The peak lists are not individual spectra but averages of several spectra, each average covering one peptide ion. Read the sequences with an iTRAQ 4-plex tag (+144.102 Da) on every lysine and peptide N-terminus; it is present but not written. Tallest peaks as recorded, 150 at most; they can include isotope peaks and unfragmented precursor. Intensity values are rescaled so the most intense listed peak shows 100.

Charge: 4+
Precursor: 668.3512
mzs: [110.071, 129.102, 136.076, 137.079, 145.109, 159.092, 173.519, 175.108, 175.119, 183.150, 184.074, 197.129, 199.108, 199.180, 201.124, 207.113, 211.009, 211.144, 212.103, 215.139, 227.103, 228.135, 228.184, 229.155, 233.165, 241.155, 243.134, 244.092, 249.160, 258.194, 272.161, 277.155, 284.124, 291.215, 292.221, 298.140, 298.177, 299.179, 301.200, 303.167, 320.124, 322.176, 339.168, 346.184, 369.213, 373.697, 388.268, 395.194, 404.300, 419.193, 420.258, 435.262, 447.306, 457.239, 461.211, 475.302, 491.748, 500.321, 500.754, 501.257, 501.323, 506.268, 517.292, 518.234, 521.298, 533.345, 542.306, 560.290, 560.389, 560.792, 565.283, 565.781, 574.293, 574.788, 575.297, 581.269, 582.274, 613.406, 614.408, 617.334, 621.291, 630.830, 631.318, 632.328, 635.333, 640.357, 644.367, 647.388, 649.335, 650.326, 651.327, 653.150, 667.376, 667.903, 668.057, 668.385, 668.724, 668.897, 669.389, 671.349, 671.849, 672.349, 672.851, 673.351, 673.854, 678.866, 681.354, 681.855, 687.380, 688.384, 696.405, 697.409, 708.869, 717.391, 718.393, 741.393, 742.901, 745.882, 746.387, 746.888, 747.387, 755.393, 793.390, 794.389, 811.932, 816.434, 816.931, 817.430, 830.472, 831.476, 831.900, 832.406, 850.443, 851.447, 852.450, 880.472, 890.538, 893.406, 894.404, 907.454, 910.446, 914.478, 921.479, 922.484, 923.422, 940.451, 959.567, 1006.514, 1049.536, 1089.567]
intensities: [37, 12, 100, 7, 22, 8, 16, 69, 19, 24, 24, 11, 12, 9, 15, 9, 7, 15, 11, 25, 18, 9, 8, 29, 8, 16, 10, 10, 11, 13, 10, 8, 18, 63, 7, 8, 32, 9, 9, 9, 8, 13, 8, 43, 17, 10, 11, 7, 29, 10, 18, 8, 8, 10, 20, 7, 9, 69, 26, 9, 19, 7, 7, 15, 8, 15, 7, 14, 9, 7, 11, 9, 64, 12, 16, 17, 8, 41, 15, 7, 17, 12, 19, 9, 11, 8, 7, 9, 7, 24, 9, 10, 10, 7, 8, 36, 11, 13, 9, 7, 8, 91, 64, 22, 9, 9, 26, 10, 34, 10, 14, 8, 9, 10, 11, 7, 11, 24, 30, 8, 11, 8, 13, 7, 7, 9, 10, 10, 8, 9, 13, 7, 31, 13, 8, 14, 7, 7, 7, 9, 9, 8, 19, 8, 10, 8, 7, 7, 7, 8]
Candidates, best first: {"GVM[+15.9949]ITHNSFITFLQAYLIDGNR": "firm"}
Modified residues: oxidation on M3
Chemical formula: C118[13C]3H188N31[15N]O34S
Calculated mass: 2669.3757 Da
Bond coverage: 13 of 21
Residues the ladder does not order: G1-V2, M3-N7, F9-I10, F12-L13, G20-N21
Peak annotations: 136.08 -> Imm-Y; 672.35 -> b11-H2O++; 672.85 -> b11-H2O++ M+1; 574.29 -> y5; 346.18 -> y3; 110.07 -> Imm-H; 687.38 -> y6; 850.44 -> y7; 746.39 -> b12-H2O++ M+1; 681.35 -> b11++; 500.75 -> b8++; 745.88 -> b12-H2O++; 673.35 -> b11-H2O++ M+2; 145.11 -> cleaved tag; 461.21 -> y4; 921.48 -> y8; 175.12 -> y1; 575.30 -> y5 M+1; 851.45 -> y7 M+1; 630.83 -> b10++; 565.28 -> b9-H2O++; 747.39 -> b12-H2O++ M+3; 457.24 -> b7++; 681.86 -> b11++ M+1; 688.38 -> y6 M+1; 501.26 -> b8++ M+1; 565.78 -> b9-H2O++ M+1; 673.85 -> b11-H2O++ M+3; 491.75 -> b8-H2O++; 301.20 -> b2; 746.89 -> b12-H2O++ M+2; 922.48 -> y8 M+1; 852.45 -> y7 M+2; 137.08 -> Imm-Y M+1; 1049.54 -> y9

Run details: organism=Plasmodium falciparum. Fragmentation technique: HCD.